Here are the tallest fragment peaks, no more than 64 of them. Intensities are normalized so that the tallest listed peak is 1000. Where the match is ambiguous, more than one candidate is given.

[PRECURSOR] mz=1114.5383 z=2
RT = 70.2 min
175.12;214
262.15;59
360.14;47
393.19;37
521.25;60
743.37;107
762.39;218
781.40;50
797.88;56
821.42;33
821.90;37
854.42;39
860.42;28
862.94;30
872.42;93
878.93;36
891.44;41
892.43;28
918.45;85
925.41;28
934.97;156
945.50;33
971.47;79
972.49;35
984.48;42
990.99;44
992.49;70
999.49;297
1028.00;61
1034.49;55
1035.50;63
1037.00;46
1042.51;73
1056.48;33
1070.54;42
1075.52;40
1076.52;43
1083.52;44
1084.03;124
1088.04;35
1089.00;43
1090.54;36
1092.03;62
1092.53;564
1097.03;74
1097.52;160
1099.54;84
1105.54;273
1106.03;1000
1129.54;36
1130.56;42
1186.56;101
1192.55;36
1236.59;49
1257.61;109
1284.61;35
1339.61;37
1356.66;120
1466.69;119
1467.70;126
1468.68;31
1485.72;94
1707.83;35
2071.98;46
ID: TEELNREVAGHTEQLQMSR
Estimated confidence: confident, 99%
Also possible: none found
Modifications: none
Calculated monoisotopic mass: 2227.0651 Da
Precursor error: -1.4 ppm
Share of listed intensity explained: 66%
Source protein: Keratin, type I cytoskeletal 19 (KRT19, P08727)
Residues: 275-293
Order taken from the database: T1-E2, L4-N5
What each peak is:
* 175.12 = y1
* 262.15 = y2
* 360.14 = b3
* 393.19 = y3
* 521.25 = y4
* 743.37 = b6
* 762.39 = y6
* 797.88 = b14²⁺
* 821.42 = y14²⁺
* 854.42 = b15²⁺
* 872.42 = b7
* 891.44 = y7
* 918.45 = b16²⁺
* 934.97 = y16²⁺
* 971.47 = b8
* 990.99 = y17-NH3²⁺
* 992.49 = y8
* 999.49 = y17²⁺
* 1042.51 = b9
* 1099.54 = b10
* 1105.54 = prec-H2O²⁺
* 1106.03 = prec-NH3²⁺
* 1129.54 = y9
* 1186.56 = y10
* 1236.59 = b11
* 1257.61 = y11
* 1356.66 = y12
* 1466.69 = b13
* 1467.70 = y13-H2O
* 1468.68 = y13-NH3
* 1485.72 = y13
* 1707.83 = b15

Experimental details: Species listed for the study: Homo sapiens and Mus musculus. The protease here was trypsin. Data were collected on Q Exactive.